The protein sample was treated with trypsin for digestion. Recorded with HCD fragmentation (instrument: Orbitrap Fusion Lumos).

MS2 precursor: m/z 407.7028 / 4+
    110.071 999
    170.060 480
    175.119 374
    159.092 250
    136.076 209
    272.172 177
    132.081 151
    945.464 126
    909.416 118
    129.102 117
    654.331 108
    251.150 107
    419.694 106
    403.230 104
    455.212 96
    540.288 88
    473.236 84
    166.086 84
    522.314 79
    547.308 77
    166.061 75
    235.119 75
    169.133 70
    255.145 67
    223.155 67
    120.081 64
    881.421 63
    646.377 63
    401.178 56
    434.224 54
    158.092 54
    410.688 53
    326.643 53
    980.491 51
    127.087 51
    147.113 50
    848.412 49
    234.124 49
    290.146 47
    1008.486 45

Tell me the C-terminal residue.
R (arginine).

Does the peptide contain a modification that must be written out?
Yes, list oxidation on M3.

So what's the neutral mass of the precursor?
Take the m/z, subtract 1.00728, multiply what remains by 4, and you get 1626.782 Da.

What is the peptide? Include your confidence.
1. WVM[Oxidation]LHPGHNHLDR - almost certain, 99%

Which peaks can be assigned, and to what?
110.07 -> imm(H), 175.12 -> y1, 159.09 -> imm(W), 945.46 -> y8, 654.33 -> y5, 251.15 -> LH internal, 403.23 -> y3, 540.29 -> y4, 473.24 -> y8 2+, 235.12 -> HP internal, 223.16 -> LH-CO internal, 158.09 -> y1-NH3, 848.41 -> y7, 290.15 -> y2